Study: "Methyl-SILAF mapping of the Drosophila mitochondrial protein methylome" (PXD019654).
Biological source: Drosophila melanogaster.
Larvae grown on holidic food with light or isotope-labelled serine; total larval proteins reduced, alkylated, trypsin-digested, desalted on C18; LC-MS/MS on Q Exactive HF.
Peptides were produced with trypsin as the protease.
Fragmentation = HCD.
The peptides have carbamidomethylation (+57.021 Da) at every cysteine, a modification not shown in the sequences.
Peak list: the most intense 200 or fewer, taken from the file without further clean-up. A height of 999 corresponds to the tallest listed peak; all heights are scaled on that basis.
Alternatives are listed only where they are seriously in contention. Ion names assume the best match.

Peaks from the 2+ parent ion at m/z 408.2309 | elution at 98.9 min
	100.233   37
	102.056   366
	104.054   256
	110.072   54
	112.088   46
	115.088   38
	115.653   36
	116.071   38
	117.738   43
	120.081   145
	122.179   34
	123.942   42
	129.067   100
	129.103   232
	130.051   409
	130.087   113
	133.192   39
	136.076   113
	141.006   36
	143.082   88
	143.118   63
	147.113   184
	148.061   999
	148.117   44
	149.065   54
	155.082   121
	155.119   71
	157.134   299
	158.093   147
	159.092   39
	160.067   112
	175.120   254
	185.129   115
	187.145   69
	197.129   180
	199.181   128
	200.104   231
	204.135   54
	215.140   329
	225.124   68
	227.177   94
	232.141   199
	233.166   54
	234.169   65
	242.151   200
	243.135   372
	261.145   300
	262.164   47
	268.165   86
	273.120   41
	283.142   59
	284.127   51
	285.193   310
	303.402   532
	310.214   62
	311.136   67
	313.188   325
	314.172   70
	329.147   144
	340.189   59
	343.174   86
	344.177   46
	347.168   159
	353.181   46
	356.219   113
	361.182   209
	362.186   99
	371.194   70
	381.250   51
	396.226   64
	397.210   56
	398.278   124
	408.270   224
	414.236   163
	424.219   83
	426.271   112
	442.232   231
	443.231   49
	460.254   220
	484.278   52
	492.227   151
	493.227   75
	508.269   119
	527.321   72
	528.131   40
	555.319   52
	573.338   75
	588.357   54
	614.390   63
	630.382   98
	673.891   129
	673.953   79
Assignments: {"102.056": "imm E", "129.067": "b2", "130.051": "y1-H2O", "148.061": "y1", "149.065": "y1 M+1", "200.104": "b3", "242.151": "int. GAI", "243.135": "y2-H2O", "261.145": "y2", "285.193": "a4", "313.188": "b4", "356.219": "int. IIE", "398.278": "a5", "426.271": "b5", "527.321": "a6", "555.319": "b6"}
Interpretation: AGAIIEIE
Match confidence: 98%
Competing matches: none
Modifications: none | Chemical formula: C36H62N8O13 | Precursor error: +4.4 ppm | Explained intensity: 34% | Bond coverage: 6 of 7 | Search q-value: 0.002 | From protein: GM03767p (mRpL12, Q9VSR5) | Protein's organism: Drosophila melanogaster | Measured neutral mass: 814.447 Da